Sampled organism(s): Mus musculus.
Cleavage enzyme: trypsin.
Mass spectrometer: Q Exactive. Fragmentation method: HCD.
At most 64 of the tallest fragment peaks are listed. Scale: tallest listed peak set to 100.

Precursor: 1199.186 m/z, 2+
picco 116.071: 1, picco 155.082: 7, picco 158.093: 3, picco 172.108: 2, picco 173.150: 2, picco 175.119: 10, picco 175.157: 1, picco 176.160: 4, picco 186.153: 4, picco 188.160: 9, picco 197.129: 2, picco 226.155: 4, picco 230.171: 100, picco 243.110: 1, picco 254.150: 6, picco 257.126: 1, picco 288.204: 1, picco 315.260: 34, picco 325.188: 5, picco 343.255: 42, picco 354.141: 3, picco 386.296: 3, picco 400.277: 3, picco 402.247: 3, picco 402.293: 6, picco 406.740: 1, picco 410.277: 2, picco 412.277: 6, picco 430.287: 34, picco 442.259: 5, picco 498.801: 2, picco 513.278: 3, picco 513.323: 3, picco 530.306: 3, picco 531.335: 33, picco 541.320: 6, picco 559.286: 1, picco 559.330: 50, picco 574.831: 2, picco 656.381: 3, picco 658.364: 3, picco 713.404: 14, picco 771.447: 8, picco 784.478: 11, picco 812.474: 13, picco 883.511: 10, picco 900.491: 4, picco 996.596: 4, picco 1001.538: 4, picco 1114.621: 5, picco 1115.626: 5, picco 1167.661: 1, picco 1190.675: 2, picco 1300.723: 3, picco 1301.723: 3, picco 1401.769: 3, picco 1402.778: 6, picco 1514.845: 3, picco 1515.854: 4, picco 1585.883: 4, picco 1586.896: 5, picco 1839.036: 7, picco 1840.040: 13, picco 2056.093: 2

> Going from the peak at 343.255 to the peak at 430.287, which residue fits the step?
The observed gap, 87.032, agrees with the residue mass of serine (S), 87.032.

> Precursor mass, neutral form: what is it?
Computed: 2396.357 Da. Method: (m/z − 1.00728) × 2.

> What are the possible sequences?
1. (+229.16)-ISEPGVALTSVLTELQQNLR, probability 0.99

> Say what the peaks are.
175.119  y1
288.204  y2
402.247  y3
530.306  y4
658.364  y5
771.447  y6
900.491  y7
1001.538  y8
1114.621  y9
1300.723  y11
1401.769  y12
1514.845  y13
1585.883  y14
1839.036  y17
343.255  b1
430.287  b2
559.330  b3
656.381  b4
713.404  b5
812.474  b6
883.511  b7
996.596  b8
158.093  y1-NH3
513.278  y4-NH3
412.277  b2-H2O
541.320  b3-H2O
315.260  a1
402.293  a2
531.335  a3
784.478  a6
1190.675  precursor-NH3 2+
155.082  internal-PG
243.110  internal-QN
254.150  internal-PGV
257.126  internal-QQ
325.188  internal-PGVA
230.171  intact tag
1115.626  y9 M+1
1301.723  y11 M+1
1515.854  y13 M+1
1586.896  y14 M+1
1840.040  y17 M+1

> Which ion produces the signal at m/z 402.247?
Ion: y3. m/z: 402.247. Corresponds to the last 3 residues (NLR), charge 1+.

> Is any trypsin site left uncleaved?
None were missed.